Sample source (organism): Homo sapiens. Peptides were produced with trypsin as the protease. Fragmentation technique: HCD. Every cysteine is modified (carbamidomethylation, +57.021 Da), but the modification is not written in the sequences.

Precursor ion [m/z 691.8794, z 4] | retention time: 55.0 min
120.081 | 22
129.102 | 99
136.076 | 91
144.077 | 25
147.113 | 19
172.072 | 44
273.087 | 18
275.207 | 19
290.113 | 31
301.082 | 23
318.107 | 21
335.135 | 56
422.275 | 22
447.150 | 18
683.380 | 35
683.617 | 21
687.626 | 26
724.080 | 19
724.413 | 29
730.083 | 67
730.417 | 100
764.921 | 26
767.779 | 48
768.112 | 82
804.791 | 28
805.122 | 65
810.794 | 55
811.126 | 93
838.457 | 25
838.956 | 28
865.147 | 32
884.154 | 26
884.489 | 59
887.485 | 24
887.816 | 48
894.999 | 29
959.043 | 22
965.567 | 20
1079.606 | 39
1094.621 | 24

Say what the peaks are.
147.113 y1 | 275.207 y2 | 422.275 y3 | 965.567 y8 | 1079.606 y9 | 764.921 y13++ | 838.457 y14++ | 894.999 y15++ | 959.043 y16++ | 1094.621 y19++ | 730.083 y19+++ | 767.779 y20+++ | 810.794 y21+++ | 865.147 y22+++ | 884.154 y23+++ | 172.072 b2 | 335.135 b3 | 129.102 y1-H2O | 318.107 b3-NH3 | 447.150 b4-NH3 | 144.077 a2 | 687.626 p-NH3++++ | 120.081 imm F | 136.076 imm Y | 730.417 y19+++ 13C | 768.112 y20+++ 13C | 811.126 y21+++ 13C | 838.956 y14++ 13C | 884.489 y23+++ 13C

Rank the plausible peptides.
NGYEIGTIKLFYSAKNTSELLFKK
Est. probability: 0.99

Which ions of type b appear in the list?
b2 and b3.

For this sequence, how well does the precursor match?
The error is +1.4 ppm, given a calculated m/z of 691.8785.